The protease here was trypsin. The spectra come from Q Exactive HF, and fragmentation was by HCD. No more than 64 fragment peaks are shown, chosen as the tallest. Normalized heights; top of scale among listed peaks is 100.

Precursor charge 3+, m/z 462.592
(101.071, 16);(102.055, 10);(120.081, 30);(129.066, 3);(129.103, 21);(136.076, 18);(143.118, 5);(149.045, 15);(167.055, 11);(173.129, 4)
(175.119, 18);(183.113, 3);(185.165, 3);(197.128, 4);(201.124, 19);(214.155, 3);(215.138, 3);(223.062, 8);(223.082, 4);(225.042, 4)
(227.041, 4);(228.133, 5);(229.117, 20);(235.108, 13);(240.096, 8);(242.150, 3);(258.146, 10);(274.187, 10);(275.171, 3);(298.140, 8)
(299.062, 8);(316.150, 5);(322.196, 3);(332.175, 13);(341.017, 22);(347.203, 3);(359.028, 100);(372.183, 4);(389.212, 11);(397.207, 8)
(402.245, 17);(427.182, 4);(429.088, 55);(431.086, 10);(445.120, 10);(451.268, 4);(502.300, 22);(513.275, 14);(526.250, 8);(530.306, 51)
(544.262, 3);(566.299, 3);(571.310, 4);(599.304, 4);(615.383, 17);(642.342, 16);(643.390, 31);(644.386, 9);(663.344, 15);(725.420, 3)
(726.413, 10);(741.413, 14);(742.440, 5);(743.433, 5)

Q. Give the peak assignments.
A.
Imm-Q 101.07
Imm-E 102.06
y1-H2O 129.10
a2 201.12
b2 229.12
y2-NH3 258.15
y2 275.17
y3-NH3 372.18
y3 389.21
y4 502.30
b5-H2O 526.25
b5 544.26
y5 615.38
y6-NH3 726.41
y6 743.43

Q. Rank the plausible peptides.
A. VEVESVQILNQK
How sure: very high
Other candidates: none found

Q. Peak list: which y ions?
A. y2, y3, y4, y5 and y6.